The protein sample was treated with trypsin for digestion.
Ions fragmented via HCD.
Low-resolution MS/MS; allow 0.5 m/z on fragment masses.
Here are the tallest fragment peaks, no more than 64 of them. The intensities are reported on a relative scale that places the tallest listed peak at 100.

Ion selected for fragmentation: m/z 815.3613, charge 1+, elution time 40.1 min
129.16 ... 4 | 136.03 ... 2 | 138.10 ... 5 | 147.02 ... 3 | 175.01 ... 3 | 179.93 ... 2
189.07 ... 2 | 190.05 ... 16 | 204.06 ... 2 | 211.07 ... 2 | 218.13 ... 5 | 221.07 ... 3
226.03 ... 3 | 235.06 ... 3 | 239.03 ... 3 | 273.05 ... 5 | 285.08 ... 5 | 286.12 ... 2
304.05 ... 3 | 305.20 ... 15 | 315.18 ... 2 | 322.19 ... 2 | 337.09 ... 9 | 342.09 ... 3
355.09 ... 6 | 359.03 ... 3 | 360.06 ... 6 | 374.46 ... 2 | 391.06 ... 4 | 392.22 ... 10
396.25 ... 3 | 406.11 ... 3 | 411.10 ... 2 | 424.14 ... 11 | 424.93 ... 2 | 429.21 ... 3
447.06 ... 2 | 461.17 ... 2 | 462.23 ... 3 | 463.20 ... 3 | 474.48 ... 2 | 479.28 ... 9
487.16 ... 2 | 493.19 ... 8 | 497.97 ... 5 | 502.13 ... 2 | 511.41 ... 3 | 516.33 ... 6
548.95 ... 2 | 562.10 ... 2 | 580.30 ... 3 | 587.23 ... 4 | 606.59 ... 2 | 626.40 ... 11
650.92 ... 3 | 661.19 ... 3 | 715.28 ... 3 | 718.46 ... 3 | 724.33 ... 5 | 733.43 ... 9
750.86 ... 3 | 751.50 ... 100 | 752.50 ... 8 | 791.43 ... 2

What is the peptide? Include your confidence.
[Acetyl]-M[Oxidation]FSSSAK (99%)

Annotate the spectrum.
* 305.20 = y3
* 392.22 = y4
* 479.28 = y5
* 626.40 = y6
* 190.05 = b1
* 337.09 = b2
* 424.14 = b3